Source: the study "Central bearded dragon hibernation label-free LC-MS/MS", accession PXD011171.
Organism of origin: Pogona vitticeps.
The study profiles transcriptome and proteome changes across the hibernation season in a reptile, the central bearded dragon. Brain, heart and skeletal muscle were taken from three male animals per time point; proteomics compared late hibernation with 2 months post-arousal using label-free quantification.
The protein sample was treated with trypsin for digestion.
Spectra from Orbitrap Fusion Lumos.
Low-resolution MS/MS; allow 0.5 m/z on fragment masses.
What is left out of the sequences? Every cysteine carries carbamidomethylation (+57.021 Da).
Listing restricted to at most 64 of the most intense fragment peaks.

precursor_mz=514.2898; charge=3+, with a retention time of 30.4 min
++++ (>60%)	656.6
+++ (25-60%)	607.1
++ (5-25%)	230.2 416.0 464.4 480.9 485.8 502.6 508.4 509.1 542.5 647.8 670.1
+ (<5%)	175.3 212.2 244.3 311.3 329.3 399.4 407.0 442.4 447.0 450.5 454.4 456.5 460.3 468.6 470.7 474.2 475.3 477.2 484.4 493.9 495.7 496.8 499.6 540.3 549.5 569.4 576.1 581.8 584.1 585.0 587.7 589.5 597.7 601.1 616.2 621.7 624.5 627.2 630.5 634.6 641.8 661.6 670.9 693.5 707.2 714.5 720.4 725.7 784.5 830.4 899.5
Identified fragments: 899.5 is y8; 485.8 is y9++ +A; 542.5 is y10++ +I; 607.1 is y11++ +E; 656.6 is y12++ +V; 720.4 is y13++ +K; 480.9 is y13+++; 230.2 is b2 +TK; 329.3 is b3 +V; 830.4 is b8; 416.0 is b8++; 493.9 is b9++ +R; 693.5 is y6-H2O
ID: TKVEIATSRTAHAR
Confidence in the match: 99%
Chemical formula: C64H113N23O21
Mass error: -0.4 ppm
Intensity explained: 60%
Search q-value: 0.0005
From protein: Junctophilin (JPH1, A0A6J0TAR7)
Position in protein: 372-385
Neutral mass: 1539.848 Da
Residues the ladder does not order: T7-S8, T10-R14